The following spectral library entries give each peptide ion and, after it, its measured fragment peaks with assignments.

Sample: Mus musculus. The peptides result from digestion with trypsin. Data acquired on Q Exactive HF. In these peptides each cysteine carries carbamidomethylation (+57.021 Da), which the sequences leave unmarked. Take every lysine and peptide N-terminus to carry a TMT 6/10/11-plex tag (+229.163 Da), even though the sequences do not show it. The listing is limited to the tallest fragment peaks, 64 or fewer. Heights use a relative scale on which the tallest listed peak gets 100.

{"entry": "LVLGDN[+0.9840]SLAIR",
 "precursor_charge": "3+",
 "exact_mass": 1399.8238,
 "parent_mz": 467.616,
 "mz_values": [112.087, 115.087, 116.071, 145.061, 156.113, 157.061, 157.134, 158.093, 171.113, 173.056, 173.128, 173.149, 175.071, 175.119, 176.160, 185.056, 185.128, 186.040, 186.153, 201.123, 203.067, 230.170, 231.061, 253.117, 271.177, 272.087, 272.161, 286.141, 288.203, 298.140, 300.082, 302.564, 315.259, 316.150, 324.203, 342.214, 342.250, 343.254, 359.240, 376.275, 414.328, 441.317, 442.323, 455.297, 472.325, 527.414, 541.347, 555.408, 559.357, 585.335, 612.429, 639.344, 656.372, 657.358, 674.384, 727.457, 789.410, 824.463, 828.420, 829.406, 842.479, 846.429, 929.517, 1277.651],
 "intensity_values": [1, 1, 4, 2, 8, 2, 15, 7, 1, 8, 6, 1, 4, 40, 2, 2, 9, 2, 1, 3, 2, 35, 2, 1, 10, 1, 5, 1, 13, 1, 2, 5, 23, 2, 2, 7, 2, 79, 42, 4, 17, 2, 100, 1, 31, 4, 2, 21, 30, 1, 12, 2, 2, 2, 17, 12, 2, 1, 2, 1, 6, 2, 1, 1],
 "label": ["immonium R-NH3", "", "", "GD-CO internal", "", "", "LA-CO internal", "y1-NH3", "LG internal", "GD internal", "SL-CO internal", "", "N[+0.9840]S-CO internal", "y1", "", "N[+0.9840]S-H2O internal", "LA internal", "", "", "SL internal", "N[+0.9840]S internal", "tag ion", "DN[+0.9840] internal", "", "y2-NH3", "", "SLA internal", "LGD internal", "y2", "N[+0.9840]SL-H2O internal", "", "", "a1", "N[+0.9840]SL internal", "", "y3-NH3", "", "b1", "y3", "", "a2", "", "b2", "y4-NH3", "y4", "a3", "y5-H2O", "b3", "y5", "", "b4", "", "y6-H2O", "y6-NH3", "y6", "b5", "y7", "", "y8-H2O", "y8-NH3", "b6", "y8", "b7", ""]}
Certainty: 0.99

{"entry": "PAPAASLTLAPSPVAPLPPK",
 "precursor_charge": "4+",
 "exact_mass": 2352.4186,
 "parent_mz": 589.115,
 "mz_values": [110.072, 112.113, 120.081, 136.076, 141.102, 146.097, 157.098, 167.082, 169.098, 169.134, 173.129, 183.149, 185.092, 187.144, 197.129, 211.145, 215.139, 230.171, 237.168, 259.181, 264.135, 266.150, 268.166, 284.161, 285.695, 287.175, 313.713, 353.218, 353.708, 355.199, 362.714, 370.266, 376.276, 381.214, 398.261, 410.250, 411.774, 424.256, 434.241, 451.768, 452.249, 460.775, 469.781, 473.329, 475.345, 489.361, 503.318, 566.351, 570.382, 609.394, 626.420, 637.389, 683.466, 696.428, 706.410, 724.420, 780.520, 822.542, 837.503, 920.543, 938.554, 1033.628, 1051.635, 1122.673],
 "intensity_values": [12, 7, 11, 5, 7, 35, 6, 11, 10, 30, 10, 18, 16, 6, 31, 10, 6, 40, 16, 28, 9, 6, 21, 17, 45, 8, 16, 6, 9, 5, 6, 7, 100, 11, 33, 5, 6, 5, 5, 5, 11, 18, 8, 79, 15, 22, 5, 31, 89, 7, 14, 42, 5, 6, 27, 43, 11, 9, 12, 24, 14, 5, 6, 8],
 "label": ["", "", "", "", "AP-CO internal", "", "PS-CO internal", "PS-H2O internal", "AP internal", "PV-CO internal", "", "PL-CO internal", "PS internal", "LT-CO internal", "PV internal", "PL internal", "LT internal", "tag ion", "y2++", "", "", "SPV-H2O internal", "PVA internal", "SPV internal", "y3++", "", "", "", "", "SPVA internal", "", "a2", "y1", "PSPV internal", "b2", "", "", "", "", "", "PSPVA internal", "", "", "y2", "", "", "", "b4", "y3", "a5", "", "b5", "y4", "a6", "b6-H2O", "b6", "y5", "", "b7", "b8-H2O", "b8", "b9-H2O", "b9", "b10"]}
Certainty: 0.99

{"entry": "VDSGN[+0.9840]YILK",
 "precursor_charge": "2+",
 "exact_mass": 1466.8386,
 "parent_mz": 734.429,
 "mz_values": [100.097, 101.072, 102.056, 110.072, 120.081, 136.076, 143.118, 171.113, 173.150, 175.119, 175.156, 176.160, 186.113, 186.153, 188.160, 214.108, 229.167, 230.171, 242.150, 248.181, 260.088, 285.145, 301.244, 312.156, 315.259, 329.239, 331.254, 343.253, 372.281, 375.116, 376.276, 384.214, 444.266, 455.252, 471.314, 489.360, 503.303, 531.300, 538.179, 539.340, 588.321, 602.446, 605.346, 631.361, 699.371, 703.347, 728.340, 728.414, 765.509, 814.395, 838.418, 842.456, 866.411, 937.557, 942.458, 951.500, 979.493, 1024.588, 1092.579, 1139.618, 1238.682, 1309.719, 1310.732, 1313.734],
 "intensity_values": [1, 2, 3, 11, 7, 8, 3, 5, 6, 6, 4, 5, 11, 5, 9, 28, 3, 100, 2, 2, 1, 29, 15, 2, 3, 12, 2, 4, 3, 4, 44, 9, 31, 2, 2, 17, 3, 5, 4, 9, 3, 6, 2, 4, 12, 49, 2, 2, 13, 8, 7, 3, 26, 2, 2, 6, 14, 6, 6, 5, 3, 4, 8, 7],
 "label": ["", "", "", "", "", "immonium Y", "", "", "", "", "", "", "", "", "", "", "", "tag ion", "", "", "DSG internal", "", "a1", "", "", "b1", "", "", "", "DSGN[+0.9840] internal", "y1", "", "b2", "", "", "y2", "a3", "b3", "", "", "b4", "y3", "", "", "", "b5", "", "", "y4", "", "a6", "", "b6", "y6", "", "a7", "b7", "y7", "b8", "y8", "", "", "", ""]}
Certainty: 0.99

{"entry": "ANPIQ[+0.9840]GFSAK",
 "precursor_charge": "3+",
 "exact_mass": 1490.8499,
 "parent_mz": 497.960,
 "mz_values": [102.055, 103.055, 110.072, 120.081, 136.076, 159.077, 169.061, 176.160, 177.102, 183.149, 187.072, 188.160, 205.097, 207.113, 217.098, 220.147, 230.170, 234.144, 256.656, 273.213, 274.119, 290.686, 299.200, 301.208, 301.690, 329.239, 370.229, 375.274, 376.276, 387.256, 393.269, 407.266, 414.248, 415.251, 418.250, 447.313, 474.801, 487.308, 488.798, 489.360, 505.319, 512.303, 516.336, 531.337, 533.345, 534.348, 545.340, 546.382, 597.393, 602.372, 609.860, 625.388, 637.318, 681.414, 726.438, 738.436, 747.410, 754.430, 811.452, 816.431, 834.443, 837.451, 849.470, 867.478],
 "intensity_values": [4, 2, 2, 40, 3, 2, 1, 2, 6, 5, 1, 2, 1, 1, 1, 1, 27, 2, 3, 3, 1, 3, 9, 11, 2, 1, 3, 1, 33, 8, 1, 7, 5, 100, 2, 25, 4, 1, 4, 2, 4, 9, 2, 4, 1, 20, 3, 3, 7, 4, 2, 9, 1, 2, 2, 5, 6, 6, 8, 3, 3, 1, 2, 5],
 "label": ["", "", "", "immonium F", "", "SA internal", "", "", "GF-CO internal", "", "Q[+0.9840]G internal", "", "GF internal", "", "", "", "tag ion", "", "", "a1", "", "", "", "b1", "", "", "", "", "y1", "a2", "", "", "", "b2", "", "y2", "", "", "", "", "", "b3", "y3-H2O", "", "", "y3", "", "", "a4", "", "", "b4", "", "y4", "a5", "y5", "", "b5", "b6", "", "", "", "y6-H2O", "y6"]}
Certainty: 0.99

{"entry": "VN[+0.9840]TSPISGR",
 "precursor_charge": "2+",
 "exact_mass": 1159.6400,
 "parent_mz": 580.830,
 "mz_values": [110.072, 112.087, 115.087, 116.071, 145.061, 158.093, 171.076, 172.108, 173.150, 175.119, 175.156, 176.160, 183.149, 186.153, 188.160, 211.144, 215.114, 229.166, 230.170, 232.140, 247.197, 248.181, 259.141, 268.130, 273.213, 280.166, 287.192, 298.176, 301.244, 302.146, 319.173, 329.239, 346.266, 347.249, 372.281, 376.276, 400.277, 444.266, 469.278, 473.330, 512.283, 529.310, 545.314, 547.353, 604.350, 614.335, 616.342, 632.346, 673.362, 687.378, 699.381, 700.376, 717.390, 743.370, 786.412, 797.378, 814.405, 814.487, 815.392, 832.417, 931.483, 1002.521, 1003.522, 1006.531],
 "intensity_values": [10, 9, 7, 6, 3, 19, 3, 3, 4, 27, 3, 5, 13, 5, 9, 8, 6, 3, 100, 6, 3, 3, 3, 5, 3, 4, 5, 11, 24, 10, 6, 21, 3, 13, 12, 10, 3, 65, 6, 3, 11, 11, 7, 3, 4, 13, 6, 28, 10, 4, 8, 3, 83, 4, 4, 3, 3, 6, 6, 27, 4, 4, 8, 7],
 "label": ["", "immonium R-NH3", "", "", "SG internal", "y1-NH3", "", "", "", "y1", "", "", "PI-CO internal", "", "", "PI internal", "y2-NH3", "", "tag ion", "y2", "", "", "", "", "", "SPI-H2O internal", "", "SPI internal", "a1", "y3-NH3", "y3", "b1", "", "", "", "", "", "b2", "", "", "y5-NH3", "y5", "b3", "", "a4", "b4-H2O", "y6", "b4", "", "", "y7-H2O", "", "y7", "", "", "", "y8-H2O", "", "y8-NH3", "y8", "", "", "", ""]}
Certainty: 0.99

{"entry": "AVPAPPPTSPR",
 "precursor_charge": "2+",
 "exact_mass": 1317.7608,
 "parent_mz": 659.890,
 "mz_values": [102.055, 110.072, 112.087, 140.082, 141.102, 158.092, 169.097, 173.150, 175.119, 176.160, 186.153, 188.160, 195.113, 212.140, 229.167, 230.170, 255.145, 266.151, 272.172, 273.213, 296.160, 300.204, 300.224, 301.207, 327.682, 333.213, 352.198, 359.204, 365.708, 372.281, 375.203, 376.209, 376.276, 383.193, 393.213, 400.276, 462.235, 480.245, 497.274, 497.328, 540.279, 540.373, 557.305, 562.340, 568.366, 593.351, 594.324, 595.307, 621.429, 637.331, 654.357, 691.379, 734.384, 751.410, 822.452, 875.474, 889.487, 902.478, 919.501, 1018.569, 1089.611, 1160.641, 1161.644, 1164.655],
 "intensity_values": [2, 10, 4, 3, 3, 3, 5, 4, 11, 4, 4, 7, 4, 4, 2, 63, 10, 2, 8, 35, 3, 3, 3, 100, 5, 2, 3, 4, 3, 23, 3, 5, 6, 5, 3, 43, 4, 6, 3, 3, 4, 7, 6, 2, 35, 6, 10, 3, 3, 11, 7, 9, 20, 23, 5, 3, 3, 3, 58, 9, 6, 9, 14, 11],
 "label": ["", "", "immonium R-NH3", "", "PA-CO internal", "y1-NH3", "PA internal", "", "y1", "", "", "", "PP internal", "", "", "tag ion", "y2-NH3", "PAP internal", "y2", "a1", "PPT internal", "", "", "b1", "y6++", "", "", "y3", "", "a2", "", "y7++", "", "PPTS internal", "PPPT internal", "b2", "", "PPPTS internal", "", "b3", "y5-NH3", "a4", "y5", "", "b4", "", "", "", "", "y6-NH3", "y6", "", "y7-NH3", "y7", "y8", "", "", "y9-NH3", "y9", "y10", "", "", "", ""]}
Certainty: 0.99